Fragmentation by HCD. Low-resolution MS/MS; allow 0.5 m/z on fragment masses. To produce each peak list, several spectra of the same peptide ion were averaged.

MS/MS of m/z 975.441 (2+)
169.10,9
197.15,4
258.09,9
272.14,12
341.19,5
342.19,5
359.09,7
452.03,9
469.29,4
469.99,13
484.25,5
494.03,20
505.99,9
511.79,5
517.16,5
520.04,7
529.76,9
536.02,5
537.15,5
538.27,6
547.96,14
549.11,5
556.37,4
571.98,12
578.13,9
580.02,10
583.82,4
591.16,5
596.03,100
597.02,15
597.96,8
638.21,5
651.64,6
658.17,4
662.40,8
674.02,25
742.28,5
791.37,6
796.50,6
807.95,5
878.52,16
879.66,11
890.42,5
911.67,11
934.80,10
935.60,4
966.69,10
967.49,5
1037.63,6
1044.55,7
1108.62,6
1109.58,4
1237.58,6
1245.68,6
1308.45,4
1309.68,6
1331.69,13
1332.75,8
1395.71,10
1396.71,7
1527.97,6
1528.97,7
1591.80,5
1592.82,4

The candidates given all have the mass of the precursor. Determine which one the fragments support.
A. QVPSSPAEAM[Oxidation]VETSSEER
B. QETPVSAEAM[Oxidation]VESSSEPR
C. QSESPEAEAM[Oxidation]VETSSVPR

B
Matches (b and y ions) = 5 for A, 14 for B and 3 for C.

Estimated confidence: confident
Matched peaks: 258.09: b2 | 272.14: y2 | 341.19: b3-18 | 359.09: b3 | 537.15: b5-18 | 538.27: b5-17 | 662.40: y6 | 791.37: y7 | 796.50: y15^2+ | 890.42: y8 | 911.67: y17^2+ | 966.69: prec-18^2+ | 1037.63: y9 | 1108.62: y10 | 1109.58: y10 13C | 1237.58: y11 | 1308.45: y12 | 1395.71: y13 | 1396.71: y13 13C | 1591.80: y15 | 1592.82: y15 13C